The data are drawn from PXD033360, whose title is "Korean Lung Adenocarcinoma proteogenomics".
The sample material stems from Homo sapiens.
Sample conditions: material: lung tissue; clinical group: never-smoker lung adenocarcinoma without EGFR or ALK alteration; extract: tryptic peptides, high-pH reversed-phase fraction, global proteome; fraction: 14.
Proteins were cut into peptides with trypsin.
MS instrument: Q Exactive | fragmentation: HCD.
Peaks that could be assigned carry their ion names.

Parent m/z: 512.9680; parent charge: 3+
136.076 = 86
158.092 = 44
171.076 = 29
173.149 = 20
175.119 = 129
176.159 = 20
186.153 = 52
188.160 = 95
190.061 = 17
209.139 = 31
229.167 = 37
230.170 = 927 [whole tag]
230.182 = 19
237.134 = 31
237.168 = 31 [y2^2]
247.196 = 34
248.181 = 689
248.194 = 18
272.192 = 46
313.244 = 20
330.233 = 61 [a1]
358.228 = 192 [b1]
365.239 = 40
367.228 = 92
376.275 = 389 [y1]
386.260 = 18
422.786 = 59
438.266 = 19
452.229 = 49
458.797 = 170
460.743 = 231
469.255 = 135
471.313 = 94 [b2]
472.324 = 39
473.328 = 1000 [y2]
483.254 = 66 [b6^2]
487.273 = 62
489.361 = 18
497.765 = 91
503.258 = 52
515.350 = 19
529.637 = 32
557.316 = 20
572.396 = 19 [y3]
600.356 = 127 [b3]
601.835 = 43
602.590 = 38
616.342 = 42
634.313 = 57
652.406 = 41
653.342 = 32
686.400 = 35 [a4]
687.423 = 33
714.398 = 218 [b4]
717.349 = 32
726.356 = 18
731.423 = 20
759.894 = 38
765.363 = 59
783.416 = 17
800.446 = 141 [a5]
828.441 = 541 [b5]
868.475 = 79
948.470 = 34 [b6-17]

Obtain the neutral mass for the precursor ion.
Subtract 1.00728 from the m/z and multiply the result by 3: 1535.882 Da.

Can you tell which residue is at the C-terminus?
That is lysine (K).

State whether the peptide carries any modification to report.
Yes. What should be reported: a TMT 6/10/11-plex tag on the N-terminus and a TMT 6/10/11-plex tag on K9.

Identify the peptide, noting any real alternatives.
{"[TMT6plex]-QLENNHVPK[TMT6plex]": "99%"}